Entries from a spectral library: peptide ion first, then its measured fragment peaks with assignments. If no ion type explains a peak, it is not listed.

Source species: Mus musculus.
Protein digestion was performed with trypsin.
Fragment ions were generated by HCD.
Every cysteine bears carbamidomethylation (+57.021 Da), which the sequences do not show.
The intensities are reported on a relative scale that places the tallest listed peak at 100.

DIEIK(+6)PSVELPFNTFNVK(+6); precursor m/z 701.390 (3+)
ion 102.0551: 13 "imm(E)"
ion 120.0808: 22 "imm(F)"
ion 135.1221: 42 "y1-H2O"
ion 153.1325: 13 "y1"
ion 183.1488: 12 "int LP-CO"
ion 201.1228: 100 "a2"
ion 211.1436: 10 "int LP"
ion 217.1331: 29 "int PF-CO"
ion 229.1177: 39 "b2"
ion 245.1279: 15 "int PF"
ion 284.1596: 9 "int PSV"
ion 358.1597: 40 "b3"
ion 359.1691: 12 "int PFN"
ion 366.2437: 10 "y3"
ion 413.2020: 16 "int PSVE"
ion 471.2440: 12 "b4"
ion 486.7647: 39 "y8++"
ion 513.3120: 10 "y4"
ion 526.2849: 10 "int PSVEL"
ion 614.3577: 12 "y5"
ion 728.4016: 27 "y6"
ion 789.4438: 10 "b7"
ion 875.4700: 23 "y7"
ion 972.5225: 64 "y8"
ion 1017.5524: 22 "b9"
Conf.: 99%

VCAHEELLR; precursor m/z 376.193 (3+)
ion 102.0554: 9 "imm(E)"
ion 110.0716: 93 "imm(H)"
ion 133.0430: 12 "imm(C(cam))"
ion 158.0923: 12 "y1-NH3"
ion 175.1189: 62 "y1"
ion 181.1083: 10 "int AH-CO"
ion 204.0801: 35 "int CA-CO"
ion 209.1032: 28 "int AH"
ion 232.0749: 9 "int CA"
ion 267.1086: 11 "int HE"
ion 288.2028: 21 "y2"
ion 369.1338: 15 "int CAH"
ion 398.7190: 100 "y6++"
ion 401.2868: 21 "y3"
ion 434.2376: 21 "y7++"
ion 505.2469: 9 "y8-H2O++"
ion 505.7419: 16 "y8-NH3++"
ion 514.2529: 42 "y8++"
ion 530.3295: 36 "y4"
ion 641.3625: 9 "y5-H2O"
ion 659.3718: 79 "y5"
ion 796.4309: 39 "y6"
Conf.: 99%

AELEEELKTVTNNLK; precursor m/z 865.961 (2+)
ion 129.1022: 100 "y1-H2O"
ion 130.0863: 19 "y1-NH3"
ion 147.1126: 33 "y1"
ion 173.0921: 21 "a2"
ion 201.0867: 67 "b2"
ion 314.1705: 30 "b3"
ion 372.1752: 22 "int ELE"
ion 572.2615: 21 "b5"
ion 589.3295: 30 "y5"
ion 765.9257: 19 "y13++"
ion 789.4452: 33 "y7"
ion 917.5428: 32 "y8"
ion 1030.6265: 18 "y9"
Conf.: 99%